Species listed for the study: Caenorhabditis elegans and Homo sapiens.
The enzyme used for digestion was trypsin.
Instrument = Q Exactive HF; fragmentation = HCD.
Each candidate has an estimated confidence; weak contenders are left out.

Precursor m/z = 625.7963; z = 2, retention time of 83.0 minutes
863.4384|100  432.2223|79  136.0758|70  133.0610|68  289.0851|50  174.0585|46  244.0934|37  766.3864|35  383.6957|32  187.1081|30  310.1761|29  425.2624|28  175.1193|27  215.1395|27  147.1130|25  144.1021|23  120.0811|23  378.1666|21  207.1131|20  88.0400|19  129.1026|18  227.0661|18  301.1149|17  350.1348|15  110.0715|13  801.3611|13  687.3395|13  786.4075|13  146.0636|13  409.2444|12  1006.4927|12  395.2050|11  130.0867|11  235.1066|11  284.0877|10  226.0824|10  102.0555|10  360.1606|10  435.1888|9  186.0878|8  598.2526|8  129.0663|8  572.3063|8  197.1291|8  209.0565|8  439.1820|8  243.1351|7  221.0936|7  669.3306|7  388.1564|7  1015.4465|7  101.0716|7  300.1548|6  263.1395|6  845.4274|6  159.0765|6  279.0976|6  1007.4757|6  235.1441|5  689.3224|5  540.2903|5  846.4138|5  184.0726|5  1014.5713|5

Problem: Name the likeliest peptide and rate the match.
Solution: (ac)-MDVPPEDHLR
Assignment confidence: 99%

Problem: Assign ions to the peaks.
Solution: 88.0400 imm D | 102.0555 imm E | 110.0715 imm H | 146.0636 a1 | 174.0585 b1 | 175.1193 y1 | 289.0851 b2 | 360.1606 a3 | 383.6957 y6^2 | 388.1564 b3 | 425.2624 y3 | 432.2223 y7^2 | 439.1820 internal-PPED | 540.2903 y4 | 669.3306 y5 | 689.3224 internal-PPEDHL | 766.3864 y6 | 845.4274 y7-H2O | 846.4138 y7-NH3 | 863.4384 y7

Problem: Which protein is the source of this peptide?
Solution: Phosphatidylinositol-4,5-bisphosphate 4-phosphatase (pipp-4p, A0ACB0DPY6, Caenorhabditis elegans), residues 1 to 10.

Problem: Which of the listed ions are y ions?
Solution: y1, y3, y4, y5, y6 and y7.

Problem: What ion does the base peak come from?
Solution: It is y7 at m/z 863.4384: the last 7 residues (PPEDHLR), charge 1+.